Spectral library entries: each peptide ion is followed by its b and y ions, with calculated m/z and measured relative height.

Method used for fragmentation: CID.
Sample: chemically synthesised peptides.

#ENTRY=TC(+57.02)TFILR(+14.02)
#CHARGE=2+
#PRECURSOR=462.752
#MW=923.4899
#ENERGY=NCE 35
189.135 : 4 "y1",
262.086 : 40 "b2",
302.219 : 9 "y2",
363.133 : 8 "b3",
412.228 : 9 "y6++",
415.303 : 12 "y3",
510.202 : 2 "b4",
562.371 : 24 "y4",
623.286 : 3 "b5",
663.419 : 100 "y5",
736.370 : 2 "b6"

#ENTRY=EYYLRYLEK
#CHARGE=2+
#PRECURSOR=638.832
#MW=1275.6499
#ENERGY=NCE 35
276.155 : 16 "y2",
276.655 : 3 "y4++",
293.113 : 11 "b2",
354.706 : 2 "y5++",
389.239 : 7 "y3",
411.248 : 4 "y6++",
456.177 : 6 "b3",
492.779 : 33 "y7++",
552.303 : 22 "y4",
565.779 : 4 "b8++",
574.311 : 100 "y8++",
708.404 : 37 "y5",
725.362 : 17 "b5",
821.488 : 37 "y6",
888.425 : 11 "b6",
984.551 : 66 "y7",
1001.509 : 63 "b7",
1130.552 : 98 "b8",
1147.615 : 3 "y8"

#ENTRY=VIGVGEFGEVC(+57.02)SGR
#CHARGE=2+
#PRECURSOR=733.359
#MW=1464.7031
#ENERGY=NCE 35
270.181 : 7 "b3",
319.172 : 7 "y3",
369.250 : 7 "b4",
426.271 : 2 "b5",
456.206 : 2 "y8++",
479.203 : 33 "y4",
549.238 : 5 "y10++",
555.314 : 9 "b6",
578.271 : 21 "y5",
598.772 : 14 "y11++",
627.283 : 100 "y12++",
683.825 : 19 "y13++",
702.382 : 21 "b7",
707.314 : 14 "y6",
759.404 : 5 "b8",
764.336 : 60 "y7",
888.446 : 12 "b9",
911.404 : 53 "y8",
987.515 : 16 "b10",
1040.447 : 21 "y9",
1097.468 : 88 "y10",
1147.545 : 7 "b11",
1196.536 : 5 "y11",
1253.558 : 26 "y12"

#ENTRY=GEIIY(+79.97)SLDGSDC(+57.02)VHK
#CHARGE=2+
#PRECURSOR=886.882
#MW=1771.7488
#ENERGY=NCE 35
284.172 : 6 "y2",
300.155 : 8 "b3",
383.240 : 3 "y3",
401.679 : 1 "y7++",
413.239 : 10 "b4",
459.193 : 2 "y8++",
515.735 : 4 "y9++",
543.271 : 29 "y4",
559.251 : 2 "y10++",
656.269 : 20 "b5",
658.298 : 19 "y5",
680.766 : 13 "y11++",
737.308 : 37 "y12++",
743.301 : 14 "b6",
745.330 : 12 "y6",
793.850 : 26 "y13++",
802.351 : 100 "y7",
813.829 : 11 "b14++",
856.385 : 29 "b7",
858.371 : 13 "y14++",
917.378 : 46 "y8",
971.412 : 39 "b8",
1028.434 : 5 "b9",
1030.462 : 22 "y9",
1115.466 : 5 "b10",
1117.494 : 56 "y10",
1230.493 : 9 "b11",
1360.524 : 42 "y11",
1390.523 : 2 "b12",
1473.608 : 4 "y12",
1489.592 : 5 "b13",
1626.651 : 10 "b14"

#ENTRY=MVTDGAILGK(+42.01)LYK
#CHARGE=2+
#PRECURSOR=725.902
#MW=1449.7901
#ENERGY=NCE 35
231.116 : 5 "b2",
310.176 : 12 "y2",
332.164 : 3 "b3",
423.260 : 18 "y3",
447.191 : 6 "b4",
504.212 : 2 "b5",
571.318 : 5 "b11++",
575.249 : 17 "b6",
593.366 : 21 "y4",
610.848 : 21 "y11++",
650.387 : 100 "y5",
652.850 : 2 "b12++",
660.382 : 9 "y12++",
688.333 : 33 "b7",
763.471 : 72 "y6",
801.417 : 53 "b8",
858.439 : 12 "b9",
876.555 : 43 "y7",
947.592 : 7 "y8",
1004.614 : 15 "y9",
1028.544 : 23 "b10",
1119.641 : 13 "y10",
1141.629 : 23 "b11",
1220.688 : 36 "y11",
1304.692 : 28 "b12",
1319.757 : 1 "y12"

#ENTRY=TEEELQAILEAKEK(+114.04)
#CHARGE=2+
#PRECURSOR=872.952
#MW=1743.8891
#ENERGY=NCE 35
261.156 : 6 "y1",
360.140 : 4 "b3",
390.198 : 10 "y2",
472.774 : 1 "y7++",
489.183 : 7 "b4",
508.293 : 2 "y8++",
518.293 : 36 "y3",
572.322 : 3 "y9++",
589.330 : 52 "y4",
602.267 : 9 "b5",
628.864 : 2 "y10++",
693.385 : 2 "y11++",
718.373 : 57 "y5",
730.325 : 8 "b6",
742.878 : 2 "b13++",
757.907 : 5 "y12++",
801.362 : 22 "b7",
822.428 : 1 "y13++",
831.457 : 100 "y6",
914.447 : 28 "b8",
944.541 : 45 "y7",
1015.578 : 44 "y8",
1027.531 : 18 "b9",
1143.637 : 20 "y9",
1156.573 : 15 "b10",
1227.610 : 13 "b11",
1256.721 : 8 "y10",
1355.705 : 3 "b12",
1385.763 : 2 "y11",
1484.748 : 14 "b13",
1514.806 : 1 "y12"

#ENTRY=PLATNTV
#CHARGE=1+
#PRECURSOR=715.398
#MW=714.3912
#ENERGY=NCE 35
211.144 : 9 "b2",
282.181 : 29 "b3",
333.177 : 3 "y3",
383.229 : 56 "b4",
434.225 : 41 "y4",
497.272 : 71 "b5",
505.262 : 29 "y5",
598.320 : 100 "b6",
618.346 : 9 "y6"

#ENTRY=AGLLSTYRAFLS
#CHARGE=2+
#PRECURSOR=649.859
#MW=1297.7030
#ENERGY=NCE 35
219.134 : 7 "y2",
242.150 : 5 "b3",
355.234 : 7 "b4",
366.202 : 2 "y3",
437.239 : 2 "y4",
442.266 : 3 "b5",
467.261 : 2 "b9++",
472.745 : 1 "y8++",
529.287 : 8 "y9++",
540.795 : 37 "b10++",
543.314 : 3 "b6",
585.830 : 4 "y10++",
593.341 : 11 "y5",
597.338 : 100 "b11++",
614.340 : 3 "y11++",
706.377 : 2 "b7",
756.404 : 11 "y6",
857.452 : 12 "y7",
862.478 : 10 "b8",
933.515 : 11 "b9",
944.484 : 27 "y8",
1057.568 : 5 "y9",
1080.584 : 43 "b10"

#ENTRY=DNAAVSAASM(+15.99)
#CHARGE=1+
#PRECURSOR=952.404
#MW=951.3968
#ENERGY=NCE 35
324.122 : 5 "y3",
372.151 : 3 "b4",
395.159 : 8 "y4",
471.220 : 8 "b5",
482.192 : 52 "y5",
558.252 : 11 "b6",
581.260 : 15 "y6",
629.289 : 31 "b7",
652.297 : 9 "y7",
700.326 : 100 "b8",
723.334 : 10 "y8",
787.358 : 78 "b9",
837.377 : 3 "y9"

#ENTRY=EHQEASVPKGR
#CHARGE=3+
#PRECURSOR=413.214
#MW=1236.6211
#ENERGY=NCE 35
229.148 : 50 "y4++",
357.716 : 75 "y7++",
395.167 : 50 "b3",
422.238 : 25 "y8++",
457.288 : 75 "y4",
486.267 : 100 "y9++"